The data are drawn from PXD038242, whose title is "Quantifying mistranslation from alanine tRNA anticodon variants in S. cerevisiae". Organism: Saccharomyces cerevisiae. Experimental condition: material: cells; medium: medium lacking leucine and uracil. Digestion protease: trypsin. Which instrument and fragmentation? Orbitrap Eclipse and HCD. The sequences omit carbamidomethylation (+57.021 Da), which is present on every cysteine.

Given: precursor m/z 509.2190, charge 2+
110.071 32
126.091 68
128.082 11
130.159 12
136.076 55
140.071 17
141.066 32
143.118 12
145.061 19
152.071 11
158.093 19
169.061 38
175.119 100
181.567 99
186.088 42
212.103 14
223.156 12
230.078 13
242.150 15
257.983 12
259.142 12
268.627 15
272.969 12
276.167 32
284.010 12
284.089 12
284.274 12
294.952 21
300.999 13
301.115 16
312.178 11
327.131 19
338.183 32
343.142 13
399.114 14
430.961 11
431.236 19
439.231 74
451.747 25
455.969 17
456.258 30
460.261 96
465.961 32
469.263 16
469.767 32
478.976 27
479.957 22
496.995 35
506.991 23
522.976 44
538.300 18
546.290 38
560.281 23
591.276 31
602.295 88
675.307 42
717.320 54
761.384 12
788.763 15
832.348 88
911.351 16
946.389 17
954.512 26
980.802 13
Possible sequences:
1) ANDDYYTR (prob. 0.99)
Calculated monoisotopic mass: 1016.4199 Da
Mass error: +3.4 ppm
Bond coverage: 7 of 7
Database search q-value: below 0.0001
Species: Saccharomyces cerevisiae
Assigned peaks: 175.119 (y1), 832.348 (y6), 602.295 (y4), 439.231 (y3), 136.076 (immonium Y), 717.320 (y5), 186.088 (b2), 169.061 (b2-NH3), 276.167 (y2), 158.093 (a2), 946.389 (y7), 301.115 (b3), 399.114 (b4-NH3), 284.089 (b3-NH3), 259.142 (y2-NH3)